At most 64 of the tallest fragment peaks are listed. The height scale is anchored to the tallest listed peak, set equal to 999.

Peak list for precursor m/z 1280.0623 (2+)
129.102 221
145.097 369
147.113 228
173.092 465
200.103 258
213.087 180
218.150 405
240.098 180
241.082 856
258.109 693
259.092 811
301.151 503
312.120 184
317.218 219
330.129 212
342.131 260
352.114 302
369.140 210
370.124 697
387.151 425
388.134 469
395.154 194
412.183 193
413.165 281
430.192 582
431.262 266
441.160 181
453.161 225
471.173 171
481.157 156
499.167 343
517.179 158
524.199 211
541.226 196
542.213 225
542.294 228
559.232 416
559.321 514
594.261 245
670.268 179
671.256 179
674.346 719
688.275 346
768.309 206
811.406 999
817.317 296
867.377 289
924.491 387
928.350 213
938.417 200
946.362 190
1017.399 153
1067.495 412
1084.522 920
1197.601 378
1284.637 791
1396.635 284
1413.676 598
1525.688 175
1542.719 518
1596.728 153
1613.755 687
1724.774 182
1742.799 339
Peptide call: TAQEEEEEAEESIC(cam)LHDQNVAK (almost certain)
Modifications: carbamidomethylation on C14 | Mass error: +0.9 ppm | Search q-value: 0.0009 | Measured neutral mass: 2558.110 Da | Order taken from the database: T1-A2
Peak identities: y1-18 = 129.10; a2 = 145.10; y1 = 147.11; b2 = 173.09; internal-AQ = 200.10; y2 = 218.15; internal-QE-18 = 240.10; internal-EE-18 = 241.08; internal-QE = 258.11; internal-EE = 259.09; b3 = 301.15; internal-EEA-18 = 312.12; y3 = 317.22; internal-EEA = 330.13; internal-QEE-18 = 369.14; internal-EEE-18 = 370.12; internal-QEE = 387.15; internal-EEE = 388.13; b4-18 = 412.18; b4-17 = 413.17; b4 = 430.19; y4 = 431.26; internal-EEEE = 517.18; b5-18 = 541.23; b5-17 = 542.21; y5-17 = 542.29; b5 = 559.23; y5 = 559.32; b6-18 = 670.27; b6-17 = 671.26; y6 = 674.35; b6 = 688.28; y7 = 811.41; b7 = 817.32; y8 = 924.49; b8-18 = 928.35; b8 = 946.36; b9 = 1017.40; y9-17 = 1067.50; y9 = 1084.52; y10 = 1197.60; y11 = 1284.64; y12 = 1413.68; y13-17 = 1525.69; y13 = 1542.72; y14-17 = 1596.73; y14 = 1613.76; y15 = 1742.80

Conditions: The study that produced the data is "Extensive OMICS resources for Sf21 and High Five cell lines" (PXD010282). Species listed for the study: Spodoptera frugiperda and Trichoplusia ni. Recorded for this sample: strain: Sf21; material: cells; extract: tryptic peptides, high pH reversed-phase prefractionated; method: MaxQuant Andromeda peak list, HCD FTMS. Peptides were produced with trypsin as the protease. Processing: isotope clusters collapsed and converted to charge 1; other peaks left as measured.